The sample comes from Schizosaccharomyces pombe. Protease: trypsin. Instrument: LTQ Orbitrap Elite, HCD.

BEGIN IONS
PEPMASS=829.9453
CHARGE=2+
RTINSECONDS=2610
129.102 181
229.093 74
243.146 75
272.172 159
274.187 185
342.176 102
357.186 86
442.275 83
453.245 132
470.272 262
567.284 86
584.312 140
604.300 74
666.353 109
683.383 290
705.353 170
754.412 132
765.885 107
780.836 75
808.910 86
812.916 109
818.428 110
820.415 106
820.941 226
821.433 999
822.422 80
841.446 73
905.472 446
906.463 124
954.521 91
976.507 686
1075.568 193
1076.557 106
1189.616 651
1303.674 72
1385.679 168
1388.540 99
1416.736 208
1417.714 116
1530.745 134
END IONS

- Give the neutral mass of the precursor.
  1657.876 Da, obtained as 2 × (m/z − 1.00728).

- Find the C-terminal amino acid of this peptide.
  R (arginine).

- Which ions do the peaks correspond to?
  229.093: int. NN
243.146: b2
274.187: y2
342.176: int. NNI
357.186: b3
442.275: a4
453.245: y8^2+
470.272: b4
567.284: b5-NH3
584.312: b5
604.300: y5
666.353: b6-NH3
683.383: b6
705.353: y6
754.412: b7
765.885: y14^2+
818.428: y7
820.941: precursor-H2O^2+
821.433: precursor-NH3^2+
841.446: b8
905.472: y8
954.521: b9
976.507: y9
1075.568: y10
1189.616: y11
1385.679: b13
1416.736: y13

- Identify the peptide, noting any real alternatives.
  KNNINVASLTNSEVR
Probability correct: 99%